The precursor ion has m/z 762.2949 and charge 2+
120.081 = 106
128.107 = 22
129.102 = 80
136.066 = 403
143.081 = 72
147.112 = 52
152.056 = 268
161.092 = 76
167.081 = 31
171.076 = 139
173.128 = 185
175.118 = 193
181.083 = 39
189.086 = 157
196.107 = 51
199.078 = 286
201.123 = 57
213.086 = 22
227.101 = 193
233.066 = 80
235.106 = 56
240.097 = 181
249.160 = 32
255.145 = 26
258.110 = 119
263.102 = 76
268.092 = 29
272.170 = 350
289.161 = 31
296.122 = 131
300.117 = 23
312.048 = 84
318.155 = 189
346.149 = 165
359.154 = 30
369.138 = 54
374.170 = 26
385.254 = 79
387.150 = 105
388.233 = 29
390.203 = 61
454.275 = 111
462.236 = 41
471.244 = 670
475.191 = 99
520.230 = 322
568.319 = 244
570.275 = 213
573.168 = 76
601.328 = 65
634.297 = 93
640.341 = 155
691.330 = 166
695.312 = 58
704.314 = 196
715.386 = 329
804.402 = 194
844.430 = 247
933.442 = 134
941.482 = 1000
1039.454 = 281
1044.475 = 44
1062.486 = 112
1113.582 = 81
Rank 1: TSS(ph)EPEFNS(ph)LPR
Chance of being right: 75%
Competing matches: TS(ph)SEPEFNS(ph)LPR (20%)
The site of the modification is ambiguous.
From protein: PML-RARA-regulated adapter molecule 1 (PRAM1, Q96QH2)
Organism: Homo sapiens
Neutral mass: 1522.575 Da
Ions assigned, assuming the first:
Imm-F 120.081
a2+ 161.092
b2-H2O+ 171.076
y1+ 175.118
b2+ 189.086
int(EP) 227.101
y2-NH3+ 255.145
b3-H3PO4+ 258.110
y2+ 272.170
int(PEF) 374.170
y3+ 385.254
b4-H3PO4+ 387.150
y4-H3PO4+ 454.275
y8-H3PO4++ 471.244
y8++ 520.230
y5-H3PO4+ 568.319
y6-H3PO4+ 715.386
y7-H3PO4+ 844.430
y8-H3PO4+ 941.482
y8+ 1039.454

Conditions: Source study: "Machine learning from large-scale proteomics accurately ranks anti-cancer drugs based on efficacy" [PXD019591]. Organism: Homo sapiens. Sample details: material: cancer cell line. Digestion enzyme: trypsin. Acquired on Q Exactive Plus.